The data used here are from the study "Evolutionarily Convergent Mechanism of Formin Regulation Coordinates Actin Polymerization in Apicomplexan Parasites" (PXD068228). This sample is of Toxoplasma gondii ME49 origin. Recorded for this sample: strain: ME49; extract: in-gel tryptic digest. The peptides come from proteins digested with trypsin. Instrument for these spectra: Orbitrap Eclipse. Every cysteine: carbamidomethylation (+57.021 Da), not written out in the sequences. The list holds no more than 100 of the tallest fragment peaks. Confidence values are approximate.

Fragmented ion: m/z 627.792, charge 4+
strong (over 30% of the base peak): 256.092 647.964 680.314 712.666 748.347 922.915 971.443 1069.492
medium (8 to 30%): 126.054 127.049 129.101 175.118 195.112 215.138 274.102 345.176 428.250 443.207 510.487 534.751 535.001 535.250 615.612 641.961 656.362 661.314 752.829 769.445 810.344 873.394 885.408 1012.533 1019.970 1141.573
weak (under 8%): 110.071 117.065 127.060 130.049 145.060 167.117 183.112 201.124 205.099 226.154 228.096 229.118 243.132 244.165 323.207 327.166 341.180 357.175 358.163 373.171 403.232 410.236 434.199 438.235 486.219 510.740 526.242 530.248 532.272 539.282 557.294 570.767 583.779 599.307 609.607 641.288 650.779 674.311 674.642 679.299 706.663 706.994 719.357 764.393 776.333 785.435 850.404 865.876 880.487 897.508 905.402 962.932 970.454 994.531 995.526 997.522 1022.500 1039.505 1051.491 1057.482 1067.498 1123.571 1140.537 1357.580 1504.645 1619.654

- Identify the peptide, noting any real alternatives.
  GSEVPPPPKDFGCAPSHSEEVER
P(correct): 0.99

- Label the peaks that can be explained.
  imm H 110.071
a2 117.065
b2-18 127.049
b2 145.060
int. PP-28 167.117
y1 175.118
int. PP 195.112
int. EV-28 201.124
int. FG 205.099
int. PK 226.154
int. EV 229.118
b3-18 256.092
b3 274.102
int. PPK 323.207
int. PKD 341.180
a4 345.176
b4 373.171
y3 403.232
int. PPKD 438.235
y7^2 443.207
y9-18^2 526.242
y4 532.272
y9^2 535.250
y10^2 570.767
y16^3 615.612
y17^3 647.964
y11^2 650.779
y5 661.314
y12^2 679.299
y18^3 680.314
y19^3 712.666
y6 748.347
y13^2 752.829
y14^2 810.344
y15-17^2 865.876
y7 885.408
y16^2 922.915
y17-17^2 962.932
y17^2 971.443
y18^2 1019.970
y9-18 1051.491
y9 1069.492
y10 1140.537
y12 1357.580
y13 1504.645
Looks chimeric with: LEDQLVEPSPK/2 at m/z 627.83, with b2 243.132, y2 244.165, b3 358.163, y4 428.250, b4 486.219, y5 557.294, b5 599.307, y6 656.362, y7 769.445, y8 897.508, y9 1012.533, y10 1141.573